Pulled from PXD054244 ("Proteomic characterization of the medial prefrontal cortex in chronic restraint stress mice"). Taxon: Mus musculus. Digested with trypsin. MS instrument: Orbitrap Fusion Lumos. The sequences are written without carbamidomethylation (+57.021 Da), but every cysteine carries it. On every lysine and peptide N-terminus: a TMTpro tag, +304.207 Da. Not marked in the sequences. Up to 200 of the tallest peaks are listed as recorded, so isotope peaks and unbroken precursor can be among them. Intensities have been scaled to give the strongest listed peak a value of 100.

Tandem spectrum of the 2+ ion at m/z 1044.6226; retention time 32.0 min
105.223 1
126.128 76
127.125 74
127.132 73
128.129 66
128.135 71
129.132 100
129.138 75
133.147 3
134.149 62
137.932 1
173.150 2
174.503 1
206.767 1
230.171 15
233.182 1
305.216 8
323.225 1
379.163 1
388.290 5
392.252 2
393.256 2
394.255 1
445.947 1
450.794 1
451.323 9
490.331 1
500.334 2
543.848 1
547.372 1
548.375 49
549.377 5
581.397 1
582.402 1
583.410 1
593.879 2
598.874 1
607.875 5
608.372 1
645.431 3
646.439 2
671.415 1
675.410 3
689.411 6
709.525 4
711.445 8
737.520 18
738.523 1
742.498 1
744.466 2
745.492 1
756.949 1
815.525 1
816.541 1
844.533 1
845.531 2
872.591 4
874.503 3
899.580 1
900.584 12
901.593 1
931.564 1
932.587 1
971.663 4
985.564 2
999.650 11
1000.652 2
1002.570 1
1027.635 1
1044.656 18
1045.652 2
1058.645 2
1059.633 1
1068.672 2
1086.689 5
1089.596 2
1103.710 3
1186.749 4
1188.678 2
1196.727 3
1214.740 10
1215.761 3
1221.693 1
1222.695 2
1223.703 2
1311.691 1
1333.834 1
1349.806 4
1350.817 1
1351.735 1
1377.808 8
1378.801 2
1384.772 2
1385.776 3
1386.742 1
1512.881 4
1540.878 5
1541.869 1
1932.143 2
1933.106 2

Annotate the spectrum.
mz,ion
451.32,y1
548.38,y2
711.45,y3
874.50,y4
1002.57,y5
1089.60,y6
1188.68,y7
1351.74,y8
737.52,b1
900.58,b2
999.65,b3
1086.69,b4
543.85,b4(2+)
1214.74,b5
607.88,b5(2+)
1377.81,b6
689.41,b6(2+)
1540.88,b7
1068.67,b4-H2O
1196.73,b5-H2O
598.87,b5-H2O(2+)
709.53,a1
872.59,a2
971.66,a3
1186.75,a5
1512.88,a7
379.16,int SQY
305.22,tag ion
126.13,reporter
127.13,reporter
127.13,reporter
128.13,reporter
128.14,reporter
129.13,reporter
129.14,reporter
133.15,reporter
134.15,reporter
549.38,y2 isotope
608.37,b5(2+) isotope
738.52,b1 isotope
901.59,b2 isotope
1000.65,b3 isotope
1378.80,b6 isotope
1541.87,b7 isotope

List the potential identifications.
KYVSQYYPK
Reliability: 99%
Could also be: none

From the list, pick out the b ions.
b1, b2, b3, b4, b5, b6 and b7.

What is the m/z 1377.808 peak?
Peak m/z 1377.808 -> b6: the first 6 residues (KYVSQY), charge 1+.

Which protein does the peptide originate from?
Heterochromatin protein 1-binding protein 3 (Hp1bp3, Q3TEA8), residues 283 to 291.

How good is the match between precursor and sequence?
Calculated m/z 1044.6191 implies an error of +3.3 ppm.